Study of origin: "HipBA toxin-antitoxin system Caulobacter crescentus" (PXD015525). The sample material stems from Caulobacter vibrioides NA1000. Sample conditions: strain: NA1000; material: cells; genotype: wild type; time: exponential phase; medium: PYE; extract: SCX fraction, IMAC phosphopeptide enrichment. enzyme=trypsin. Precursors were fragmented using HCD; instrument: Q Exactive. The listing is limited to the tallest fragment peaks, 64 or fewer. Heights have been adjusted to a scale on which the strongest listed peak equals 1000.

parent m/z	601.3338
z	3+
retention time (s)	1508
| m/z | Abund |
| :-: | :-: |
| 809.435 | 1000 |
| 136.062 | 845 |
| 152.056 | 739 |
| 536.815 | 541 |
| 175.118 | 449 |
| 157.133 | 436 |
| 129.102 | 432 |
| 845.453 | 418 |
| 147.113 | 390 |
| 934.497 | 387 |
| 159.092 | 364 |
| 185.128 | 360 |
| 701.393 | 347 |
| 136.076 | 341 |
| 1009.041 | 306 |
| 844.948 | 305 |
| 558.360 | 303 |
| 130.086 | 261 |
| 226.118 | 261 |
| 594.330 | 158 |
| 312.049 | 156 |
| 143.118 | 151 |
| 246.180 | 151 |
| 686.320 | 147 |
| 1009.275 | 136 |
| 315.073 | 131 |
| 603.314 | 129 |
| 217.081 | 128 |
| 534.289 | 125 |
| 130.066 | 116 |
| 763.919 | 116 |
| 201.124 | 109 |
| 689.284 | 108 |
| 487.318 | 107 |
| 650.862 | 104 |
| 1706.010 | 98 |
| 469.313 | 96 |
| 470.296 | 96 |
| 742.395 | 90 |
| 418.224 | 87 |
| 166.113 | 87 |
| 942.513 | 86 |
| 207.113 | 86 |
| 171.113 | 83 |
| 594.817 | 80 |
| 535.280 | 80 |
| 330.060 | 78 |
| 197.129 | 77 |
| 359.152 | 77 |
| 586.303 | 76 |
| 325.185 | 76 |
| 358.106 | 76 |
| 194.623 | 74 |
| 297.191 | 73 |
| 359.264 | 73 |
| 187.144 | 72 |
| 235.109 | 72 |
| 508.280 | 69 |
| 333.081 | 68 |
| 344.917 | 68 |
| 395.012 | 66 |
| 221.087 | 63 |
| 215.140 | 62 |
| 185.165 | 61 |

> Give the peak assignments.
y1 175.118, y2^2 166.113, y9^2 536.815, y10^2 594.330, y11^2 650.862, y12^2 701.393, y14^2 809.435, y15^2 844.948, b2 185.128, y6-NH3 742.395, y8-NH3 942.513, a2 157.133, Y immonium 136.076, y15^2+i 845.453

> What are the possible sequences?
LASETLDLSLPAPYRR, high, 99%

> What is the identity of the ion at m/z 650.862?
The signal at m/z 650.862 is annotated y11^2: the last 11 residues (LDLSLPAPYRR), charge 2+.

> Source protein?
Phenylalanine--tRNA ligase alpha subunit (pheS, B8H307), residues 87 to 102.